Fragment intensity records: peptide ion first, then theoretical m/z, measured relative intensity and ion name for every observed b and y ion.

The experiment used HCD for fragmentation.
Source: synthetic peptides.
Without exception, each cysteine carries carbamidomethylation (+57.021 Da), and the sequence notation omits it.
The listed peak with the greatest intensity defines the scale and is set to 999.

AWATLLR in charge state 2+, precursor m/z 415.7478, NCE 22
175.119	20	y1
258.124	380	b2
288.203	20	y2
329.161	30	b3
380.229	60	y6^2+
401.287	40	y3
502.335	200	y4
573.372	999	y5
759.451	20	y6

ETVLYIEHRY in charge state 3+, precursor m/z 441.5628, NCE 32
182.081	70	y1
231.098	40	b2
238.124	50	y3^2+
302.646	30	y4^2+
338.182	90	y2
359.188	300	y5^2+
440.719	519	y6^2+
475.241	559	y3
497.261	360	y7^2+
546.795	50	y8^2+
604.284	999	y4
717.368	979	y5
880.431	579	y6
993.515	100	y7

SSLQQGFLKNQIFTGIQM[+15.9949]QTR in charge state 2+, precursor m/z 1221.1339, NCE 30
175.119	384	y1
276.167	77	y2
404.225	154	y3
416.214	307	b4
544.273	154	b5
551.261	77	y4
601.294	307	b6
679.319	615	y5
748.362	384	b7
849.425	538	y7
861.446	154	b8
949.501	77	y16^2+
950.472	615	y8
989.541	77	b9
1013.531	154	y17^2+
1097.541	999	y9
1103.584	154	b10
1210.625	307	y10
1231.643	154	b11
1338.683	307	y11
1452.726	615	y12
1580.821	307	y13

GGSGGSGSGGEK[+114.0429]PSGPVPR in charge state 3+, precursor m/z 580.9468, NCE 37
115.050	40	b2
175.119	20	y1
202.082	70	b3
259.104	30	b4
272.172	130	y2
316.125	10	b5
355.203	80	y7^2+
371.240	10	y3
403.157	10	b6
468.293	100	y4
476.272	50	y8^2+
525.314	170	y5
540.793	20	y9^2+
597.815	10	y11^2+
612.346	210	y6
641.331	10	y12^2+
669.842	20	y13^2+
709.399	999	y7
713.358	20	y14^2+
790.296	10	b11
951.537	70	y8
1080.580	20	y9
1137.601	30	y10
1194.623	30	y11

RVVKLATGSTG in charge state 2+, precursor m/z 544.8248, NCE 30
177.087	999	y2
256.177	128	b2
264.119	200	y3
334.234	86	b6^2+
355.245	671	b3
384.758	328	b7^2+
413.269	385	b8^2+
422.188	471	y5
456.785	985	b9^2+
483.340	528	b4
493.225	214	y6
507.309	828	b10^2+
596.424	814	b5
606.309	114	y7
667.461	842	b6
734.404	171	y8
768.509	400	b7
825.531	557	b8
912.562	414	b9

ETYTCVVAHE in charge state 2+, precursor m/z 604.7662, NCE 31
231.098	260	b2
285.119	819	y2
356.156	689	y3
408.189	260	y7^2+
455.225	809	y4
554.293	430	y5
714.324	999	y6
815.372	979	y7
978.435	460	y8

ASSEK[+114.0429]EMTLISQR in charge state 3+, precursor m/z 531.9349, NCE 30
159.076	120	b2
175.119	100	y1
252.150	60	y4^2+
303.178	60	y2
390.210	779	y3
489.713	20	b8^2+
503.294	999	y4
546.255	30	b9^2+
610.327	70	y9^2+
616.378	450	y5
617.289	30	b5
674.848	20	y10^2+
717.425	380	y6
746.332	130	b6
848.466	120	y7
877.372	80	b7
977.508	80	y8
978.420	130	b8
1091.504	60	b9

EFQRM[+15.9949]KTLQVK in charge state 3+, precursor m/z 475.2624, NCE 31
147.113	999	y1
244.166	30	y4^2+
246.181	410	y2
277.118	80	b2
294.689	80	y5^2+
358.737	60	y6^2+
374.240	180	y3
405.177	20	b3
418.708	30	b6^2+
432.255	509	y7^2+
487.324	509	y4
510.305	300	y8^2+
561.278	80	b4
574.334	779	y9^2+
588.372	779	y5
589.803	160	b9^2+
639.337	200	b10^2+
647.869	310	y10^2+
708.313	30	b5
716.466	70	y6
836.408	70	b6
1050.540	20	b8

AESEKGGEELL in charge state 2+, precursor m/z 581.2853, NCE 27
132.102	270	y1
201.087	280	b2
245.186	180	y2
288.119	30	b3
394.675	20	b8^2+
417.162	20	b4
459.196	160	b9^2+
515.738	50	b10^2+
545.257	20	b5
659.299	20	b7
745.409	40	y7
788.342	90	b8
874.452	30	y8
917.385	999	b9
961.484	390	y9
1030.469	310	b10

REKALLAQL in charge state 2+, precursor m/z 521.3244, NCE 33
132.102	110	y1
260.160	230	y2
286.151	40	b2
299.687	70	b5^2+
331.198	70	y3
356.229	120	b6^2+
391.748	170	b7^2+
414.246	60	b3
444.282	10	y4
455.777	240	b8^2+
485.283	160	b4
598.367	480	b5
711.451	809	b6
782.488	999	b7
910.547	150	b8

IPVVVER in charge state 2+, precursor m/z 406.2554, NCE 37
175.119	340	y1
211.144	60	b2
304.162	60	y2
349.713	70	y6^2+
403.230	230	y3
502.298	999	y4
601.367	689	y5
698.420	270	y6

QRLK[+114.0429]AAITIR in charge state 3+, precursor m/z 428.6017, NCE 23
175.119	50	y1
195.129	20	y3^2+
251.671	100	y4^2+
285.167	80	b2
287.190	30	y5^2+
288.203	90	y2
320.698	220	b4^2+
322.708	30	y6^2+
356.217	190	b5^2+
389.251	999	y3
391.735	250	b6^2+
398.251	130	b3
443.777	90	y7^2+
448.277	130	b7^2+
498.801	30	b8^2+
500.319	110	y8^2+
502.335	919	y4
573.372	649	y5
578.370	80	y9^2+
640.389	80	b4
644.409	519	y6
711.426	80	b5
782.463	120	b6

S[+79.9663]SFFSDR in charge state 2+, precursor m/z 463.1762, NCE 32
175.119	160	y1
290.146	30	y2
336.161	20	y5^2+
377.178	230	y3
402.106	30	b3
524.246	999	y4
671.315	130	y5
758.347	80	y6